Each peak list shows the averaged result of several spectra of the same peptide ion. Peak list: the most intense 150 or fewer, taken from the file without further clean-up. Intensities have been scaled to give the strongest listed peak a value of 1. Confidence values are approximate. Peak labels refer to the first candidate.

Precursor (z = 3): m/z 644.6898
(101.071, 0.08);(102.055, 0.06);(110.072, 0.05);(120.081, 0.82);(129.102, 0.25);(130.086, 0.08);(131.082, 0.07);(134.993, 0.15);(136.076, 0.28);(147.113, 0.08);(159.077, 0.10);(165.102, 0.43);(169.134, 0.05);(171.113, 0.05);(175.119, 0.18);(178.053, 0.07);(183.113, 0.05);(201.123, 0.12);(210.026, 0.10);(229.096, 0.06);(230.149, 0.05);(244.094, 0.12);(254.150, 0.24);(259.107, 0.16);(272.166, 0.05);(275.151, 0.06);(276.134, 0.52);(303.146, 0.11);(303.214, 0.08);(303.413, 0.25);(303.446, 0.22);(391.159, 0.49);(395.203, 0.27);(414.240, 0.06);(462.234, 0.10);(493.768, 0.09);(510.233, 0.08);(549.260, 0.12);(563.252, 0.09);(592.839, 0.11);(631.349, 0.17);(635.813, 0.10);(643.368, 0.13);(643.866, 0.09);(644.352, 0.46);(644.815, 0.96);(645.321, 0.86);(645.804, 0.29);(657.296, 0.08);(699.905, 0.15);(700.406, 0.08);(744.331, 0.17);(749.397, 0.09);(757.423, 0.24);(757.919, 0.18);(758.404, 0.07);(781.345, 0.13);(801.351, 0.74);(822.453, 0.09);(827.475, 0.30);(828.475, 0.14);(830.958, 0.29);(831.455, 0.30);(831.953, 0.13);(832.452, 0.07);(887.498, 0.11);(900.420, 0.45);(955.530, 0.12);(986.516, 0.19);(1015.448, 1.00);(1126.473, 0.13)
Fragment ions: 147.11 y1 +K | 303.21 y2 +R | 631.35 y5 +NVD | 827.48 y7 +PV | 414.24 y7++ | 955.53 y8 +Q | 592.84 y10++ +TK | 699.91 y12++ +LT | 757.42 y13++ +D | 830.96 y14++ +F | 887.50 y15++ +I | 159.08 b2 +GT | 129.10 y1-H2O | 130.09 y1-NH3 | 822.45 y14-NH3++ | 254.15 b3-H2O | 749.40 b14-NH3++ | 131.08 a2 | 101.07 immonium Q | 120.08 immonium F | 700.41 y12++ M+1 | 757.92 y13++ M+1 | 828.48 y7 M+1 | 831.46 y14++ M+1 | 831.95 y14++ M+2 | 832.45 y14++ M+3
Leading candidate: GTIFDLTTKQPVNVDRK (confidence 0.99)
Mods: none | Share of listed intensity explained: 30% | Cleavages seen: 10 of 16 | Order not fixed by the main ion series: G1-T2, L6-T7, T8-K9, P11-V12, N13-D15

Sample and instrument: Organism of origin: Escherichia coli. How were the ions fragmented? By HCD.